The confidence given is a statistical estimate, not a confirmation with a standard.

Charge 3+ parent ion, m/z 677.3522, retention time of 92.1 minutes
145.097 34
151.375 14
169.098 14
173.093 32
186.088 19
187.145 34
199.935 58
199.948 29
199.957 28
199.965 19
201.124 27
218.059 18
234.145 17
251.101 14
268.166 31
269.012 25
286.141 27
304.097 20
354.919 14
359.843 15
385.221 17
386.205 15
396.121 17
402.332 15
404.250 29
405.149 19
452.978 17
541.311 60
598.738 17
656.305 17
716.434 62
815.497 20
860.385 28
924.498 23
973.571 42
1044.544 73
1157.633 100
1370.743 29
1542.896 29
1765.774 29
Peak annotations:
y2 234.145
y4 404.250
y5 541.311
y9 1044.544
y10 1157.633
y12 1370.743
b2 173.093
b3-H2O 268.166
a2 145.097
LDG internal 286.141
DGM internal 304.097
Top hit: ATLDGMANVLNEFLHGISK 0.90
PTMs: none
Calculated mass: 2029.0303 Da
Mass error: +2.2 ppm
Bonds covered: 7 of 18
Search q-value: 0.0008
Stretches of unproven order: A1-T2, L3-A7, N8-V9, N11-L14, G16-I17, S18-K19

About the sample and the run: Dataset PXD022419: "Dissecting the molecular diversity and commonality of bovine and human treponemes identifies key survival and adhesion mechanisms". The sample: organism: Treponema phagedenis; material: cell pellet. Digested with trypsin. Run on Q Exactive.